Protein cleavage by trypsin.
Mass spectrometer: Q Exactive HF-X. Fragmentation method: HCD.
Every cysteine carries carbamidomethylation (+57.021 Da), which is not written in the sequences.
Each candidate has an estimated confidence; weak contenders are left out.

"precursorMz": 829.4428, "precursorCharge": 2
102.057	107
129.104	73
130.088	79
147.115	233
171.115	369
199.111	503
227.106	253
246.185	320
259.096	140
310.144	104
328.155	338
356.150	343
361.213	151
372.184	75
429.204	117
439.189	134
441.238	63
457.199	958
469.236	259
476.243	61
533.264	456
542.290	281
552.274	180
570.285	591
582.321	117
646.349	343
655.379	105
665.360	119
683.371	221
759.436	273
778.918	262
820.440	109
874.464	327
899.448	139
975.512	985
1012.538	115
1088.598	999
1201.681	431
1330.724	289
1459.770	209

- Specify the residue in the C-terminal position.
  K, lysine.

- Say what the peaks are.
  147.12 y1 +K, 246.19 y2 +V, 361.21 y3 +D, 476.24 y4 +D, 533.26 y5 +G, 646.35 y6 +L, 759.44 y7 +I, 874.46 y8 +D, 975.51 y9 +T, 1088.60 y10 +L, 1201.68 y11 +I, 1330.72 y12 +E, 1459.77 y13 +E, 778.92 y14^2+ +P, 199.11 b2 +TP, 328.16 b3 +E, 457.20 b4 +E, 570.29 b5 +I, 683.37 b6 +L, 899.45 b8 +TD, 1012.54 b9 +I, 129.10 y1-H2O, 130.09 y1-NH3, 310.14 b3-H2O, 439.19 b4-H2O, 552.27 b5-H2O, 665.36 b6-H2O, 171.12 a2, 429.20 a4, 542.29 a5, 655.38 a6, 820.44 prec-H2O^2+, 227.11 int PE, 259.10 int EE, 356.15 int PEE, 372.18 int EEI, 469.24 int PEEI, 582.32 int PEEIL, 102.06 E immonium

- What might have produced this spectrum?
  1. TPEEILTDILGDDVK: secure

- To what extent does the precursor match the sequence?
  We calculate m/z 829.4302, so the error is +15.2 ppm.